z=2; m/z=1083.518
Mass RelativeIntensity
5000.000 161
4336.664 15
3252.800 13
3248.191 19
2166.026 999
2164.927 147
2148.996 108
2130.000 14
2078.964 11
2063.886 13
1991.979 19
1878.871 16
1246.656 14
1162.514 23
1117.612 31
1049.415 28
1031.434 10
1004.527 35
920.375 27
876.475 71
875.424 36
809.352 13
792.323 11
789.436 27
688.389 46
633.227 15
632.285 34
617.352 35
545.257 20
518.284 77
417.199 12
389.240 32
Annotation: precursor = 2166.026; y(4) = 518.284; y(8) = 876.475; y(6) = 688.389; y(15)++ = 875.424; y(5) = 617.352; y(9) = 1004.527; b(6) = 632.285; y(3) = 389.240; y(10) = 1117.612; b(9) = 1049.415; b(8) = 920.375; y(7) = 789.436; b(10) = 1162.514; b(5) = 545.257; y(17) = 1991.979; y(16) = 1878.871; y(11) = 1246.656; b(4) = 417.199; b(7) = 792.323
Interpretation: SSLEQSC[Carbamidomethyl]QELQSTAVELEK
Probability correct: 99%
Molecular formula: C88H148N24O37S | Monoisotopic mass: 2165.0158 Da | Share of listed intensity explained: 75% | Cleavages seen: 15 of 18 | Observed mass: 2165.021 Da

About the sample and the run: Derived from Adineta vaga. Sample details: material: whole animal soluble protein extract. The protease used was trypsin. Note that the instrument was timsTOF Pro.